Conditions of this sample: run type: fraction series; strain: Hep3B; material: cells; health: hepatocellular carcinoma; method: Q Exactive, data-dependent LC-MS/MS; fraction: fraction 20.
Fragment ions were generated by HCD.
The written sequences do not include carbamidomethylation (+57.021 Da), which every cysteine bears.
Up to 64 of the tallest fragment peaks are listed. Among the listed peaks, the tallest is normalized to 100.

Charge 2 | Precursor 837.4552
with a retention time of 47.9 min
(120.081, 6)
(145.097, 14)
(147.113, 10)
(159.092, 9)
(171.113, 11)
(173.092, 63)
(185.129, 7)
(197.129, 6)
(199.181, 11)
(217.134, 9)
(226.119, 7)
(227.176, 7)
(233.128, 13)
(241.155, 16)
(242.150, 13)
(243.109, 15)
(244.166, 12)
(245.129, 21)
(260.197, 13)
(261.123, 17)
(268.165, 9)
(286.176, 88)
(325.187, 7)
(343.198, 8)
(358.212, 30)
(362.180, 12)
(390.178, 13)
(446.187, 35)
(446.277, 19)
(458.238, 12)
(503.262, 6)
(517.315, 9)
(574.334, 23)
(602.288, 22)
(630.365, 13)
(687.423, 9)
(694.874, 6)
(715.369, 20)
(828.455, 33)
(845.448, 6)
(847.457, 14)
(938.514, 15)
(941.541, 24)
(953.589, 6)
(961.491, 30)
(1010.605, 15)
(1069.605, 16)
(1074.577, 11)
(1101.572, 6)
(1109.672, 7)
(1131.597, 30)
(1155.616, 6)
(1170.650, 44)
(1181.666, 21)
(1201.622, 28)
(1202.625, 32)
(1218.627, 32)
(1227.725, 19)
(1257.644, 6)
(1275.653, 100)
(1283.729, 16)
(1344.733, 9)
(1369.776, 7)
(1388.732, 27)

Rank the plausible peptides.
TALLGSGLNCLGAWIK
Confidence in the match: 99%

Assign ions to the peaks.
* 1275.65 = y12
* 286.18 = b3
* 173.09 = b2
* 828.46 = precursor-18^2+
* 1218.63 = y11
* 961.49 = y8
* 1131.60 = y10
* 1388.73 = y13
* 574.33 = y5
* 446.28 = y3
* 145.10 = a2
* 847.46 = y7
* 242.15 = int LGA
* 260.20 = y2
* 171.11 = int LG
* 199.18 = int LL-28
* 1074.58 = y9
* 147.11 = y1
* 517.32 = y4
* 268.17 = b3-18
* 159.09 = immonium W
* 687.42 = y6
* 227.18 = int LL
* 185.13 = int AL
* 1257.64 = y12-18
* 694.87 = y13^2+

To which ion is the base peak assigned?
The peak at m/z 1275.653 belongs to y12, i.e. the last 12 residues (GSGLNCLGAWIK), charge 1+.